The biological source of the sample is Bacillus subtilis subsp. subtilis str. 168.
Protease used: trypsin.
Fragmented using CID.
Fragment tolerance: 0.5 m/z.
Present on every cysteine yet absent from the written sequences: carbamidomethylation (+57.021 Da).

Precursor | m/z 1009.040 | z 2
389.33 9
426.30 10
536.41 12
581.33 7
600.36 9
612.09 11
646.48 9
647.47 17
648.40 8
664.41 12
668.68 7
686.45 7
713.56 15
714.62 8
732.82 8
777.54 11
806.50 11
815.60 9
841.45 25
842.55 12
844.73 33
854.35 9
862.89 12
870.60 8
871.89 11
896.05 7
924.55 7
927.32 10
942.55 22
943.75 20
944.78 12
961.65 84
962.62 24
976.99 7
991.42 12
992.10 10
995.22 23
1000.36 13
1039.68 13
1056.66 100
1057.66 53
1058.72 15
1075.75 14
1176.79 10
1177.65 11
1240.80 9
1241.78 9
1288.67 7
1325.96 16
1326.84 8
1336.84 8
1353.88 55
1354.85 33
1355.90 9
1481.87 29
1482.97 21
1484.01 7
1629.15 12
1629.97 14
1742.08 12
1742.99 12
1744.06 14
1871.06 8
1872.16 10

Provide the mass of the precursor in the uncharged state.
By the relation M = (m/z − 1.00728) × 2, M is 2016.065 Da.

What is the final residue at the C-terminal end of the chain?
Lysine, K.

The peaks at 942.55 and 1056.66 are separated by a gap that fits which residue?
Taking the difference yields 114.11, in agreement with asparagine (N), residue mass 114.04.

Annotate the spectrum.
389.33 -> y_3 | 536.41 -> y_4 | 600.36 -> b_5 | 646.48 -> y_5-H2O | 647.47 -> y_5-NH3 | 648.40 -> y_5-NH3 isotope | 664.41 -> y_5 | 668.68 -> b_12-H2O 2+ | 713.56 -> b_6 | 714.62 -> b_6 isotope | 777.54 -> y_6 | 841.45 -> b_7 | 842.55 -> b_7 isotope | 844.73 -> y_14 2+ | 924.55 -> b_8-H2O | 942.55 -> b_8 | 961.65 -> y_8 | 962.62 -> y_8 isotope | 1000.36 -> parent-H2O 2+ | 1039.68 -> b_9-NH3 | 1056.66 -> b_9 | 1057.66 -> b_9 isotope | 1075.75 -> y_9 | 1176.79 -> y_10 | 1240.80 -> b_11 | 1336.84 -> b_12-NH3 | 1353.88 -> b_12 | 1354.85 -> b_12 isotope | 1481.87 -> b_13 | 1482.97 -> b_13 isotope | 1629.15 -> b_14 | 1629.97 -> b_14 isotope | 1742.08 -> b_15 | 1742.99 -> b_15 isotope | 1871.06 -> b_16 | 1872.16 -> b_16 isotope

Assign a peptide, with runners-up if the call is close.
SIERNLQTNPSIQFLEK [confident, 99%]

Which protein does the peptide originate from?
HTH-type transcriptional regulator SinR (sinR, P06533), residues 33 to 49.

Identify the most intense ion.
The ion observed at m/z 1056.66 is b_9. It represents the first 9 residues (SIERNLQTN), charge 1+.

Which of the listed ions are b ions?
b5, b6, b7, b8, b9, b11, b12, b13, b14, b15 and b16.

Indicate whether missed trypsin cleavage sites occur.
The sequence shows 1: after R4.